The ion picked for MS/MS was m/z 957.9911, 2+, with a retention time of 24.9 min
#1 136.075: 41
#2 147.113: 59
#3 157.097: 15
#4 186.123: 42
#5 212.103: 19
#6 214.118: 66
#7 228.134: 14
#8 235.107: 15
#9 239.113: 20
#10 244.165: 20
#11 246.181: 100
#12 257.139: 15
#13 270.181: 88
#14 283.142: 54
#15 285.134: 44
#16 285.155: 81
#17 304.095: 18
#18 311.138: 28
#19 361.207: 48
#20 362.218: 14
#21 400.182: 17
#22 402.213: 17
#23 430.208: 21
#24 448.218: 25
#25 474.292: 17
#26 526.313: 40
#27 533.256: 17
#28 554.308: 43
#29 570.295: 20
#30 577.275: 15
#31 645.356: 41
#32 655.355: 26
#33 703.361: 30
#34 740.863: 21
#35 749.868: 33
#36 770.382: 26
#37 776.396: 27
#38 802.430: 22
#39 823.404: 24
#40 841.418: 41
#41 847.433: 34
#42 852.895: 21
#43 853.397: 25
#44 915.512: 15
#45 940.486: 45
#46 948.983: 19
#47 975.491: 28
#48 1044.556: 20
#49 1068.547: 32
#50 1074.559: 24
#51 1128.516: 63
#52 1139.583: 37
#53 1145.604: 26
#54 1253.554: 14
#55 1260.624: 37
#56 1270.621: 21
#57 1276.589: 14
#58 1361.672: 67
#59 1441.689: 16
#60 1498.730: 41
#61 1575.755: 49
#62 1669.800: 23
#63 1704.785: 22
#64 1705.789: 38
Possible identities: {"GVIFHTDAVQAMGNLDVK": "99%"}
PTMs: none; Elemental formula: C84H135N23O26S; Theoretical neutral mass: 1913.9669 Da; Precursor mass error: +0.4 ppm; Explained intensity: 65%; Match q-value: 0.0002; Source protein: Cysteine desulfurase IscS (iscS1, L7VQR6); Position in protein: 172-189; Organism: Thermoclostridium stercorarium
Matched peaks: y1+ = 147.113, y2+ = 246.181, y3+ = 361.207, y4+ = 474.292, y6+ = 645.356, y7+ = 776.396, y8+ = 847.433, y9+ = 975.491, y10+ = 1074.559, y11+ = 1145.604, y12+ = 1260.624, y13+ = 1361.672, y14+ = 1498.730, y14++ = 749.868, y15++ = 823.404, b2+ = 157.097, b3+ = 270.181, b5+ = 554.308, b6+ = 655.355, b7+ = 770.382, b8+ = 841.418, b9+ = 940.486, b10+ = 1068.547, b11+ = 1139.583, b11++ = 570.295, b12+ = 1270.621, b14+ = 1441.689, b16+ = 1669.800, y14-H2O++ = 740.863, a5+ = 526.313, prec-H2O++ = 948.983, internal VQ = 228.134, internal HT = 239.113, internal FH-CO = 257.139, internal FH = 285.134, internal GNL = 285.155, internal GNLD = 400.182, internal VQAM = 430.208

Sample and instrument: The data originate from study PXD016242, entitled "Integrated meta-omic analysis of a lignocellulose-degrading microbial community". Recorded for this sample: organism: SEM1b microbial consortium (Ruminiclostridium thermocellum, Coprothermobacter proteolyticus, Methanothermobacter thermautotrophicus and others); material: cells from culture; medium: spruce cellulose medium; time: 18 h. Enzymatic digestion was performed using trypsin. These are HCD spectra acquired on Q Exactive.